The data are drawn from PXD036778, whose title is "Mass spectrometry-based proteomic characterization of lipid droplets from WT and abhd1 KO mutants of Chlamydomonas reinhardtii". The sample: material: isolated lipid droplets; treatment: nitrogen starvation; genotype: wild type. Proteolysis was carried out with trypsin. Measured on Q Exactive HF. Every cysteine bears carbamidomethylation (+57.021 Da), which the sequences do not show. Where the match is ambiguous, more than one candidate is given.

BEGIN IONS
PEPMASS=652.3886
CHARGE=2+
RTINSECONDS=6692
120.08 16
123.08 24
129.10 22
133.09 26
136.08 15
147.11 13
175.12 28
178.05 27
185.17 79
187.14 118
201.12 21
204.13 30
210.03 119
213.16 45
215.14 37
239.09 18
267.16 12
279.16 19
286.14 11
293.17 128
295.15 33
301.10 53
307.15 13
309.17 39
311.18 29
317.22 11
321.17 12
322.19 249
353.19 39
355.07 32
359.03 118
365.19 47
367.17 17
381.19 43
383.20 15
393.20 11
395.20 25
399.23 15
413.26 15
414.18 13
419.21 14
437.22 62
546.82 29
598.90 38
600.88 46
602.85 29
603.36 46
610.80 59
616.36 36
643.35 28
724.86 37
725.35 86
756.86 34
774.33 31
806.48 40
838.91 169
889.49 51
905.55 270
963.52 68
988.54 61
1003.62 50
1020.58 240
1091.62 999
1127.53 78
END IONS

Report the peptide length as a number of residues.
Its length is 12 residues.

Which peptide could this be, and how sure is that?
VLADVLRGYLGK
Confidence: 99%

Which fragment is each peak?
y1-H2O (129.10), imm. Y (136.08), y1 (147.11), a2 (185.17), y2 (204.13), b2 (213.16), int ADV (286.14), y3 (317.22), b4 (399.23), y11^2 (602.85), y7 (806.48), y8 (905.55), y9 (1020.58), y10 (1091.62)

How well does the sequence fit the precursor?
Calculation gives m/z 652.3903, hence an error of -2.5 ppm.

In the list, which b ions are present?
b2 and b4.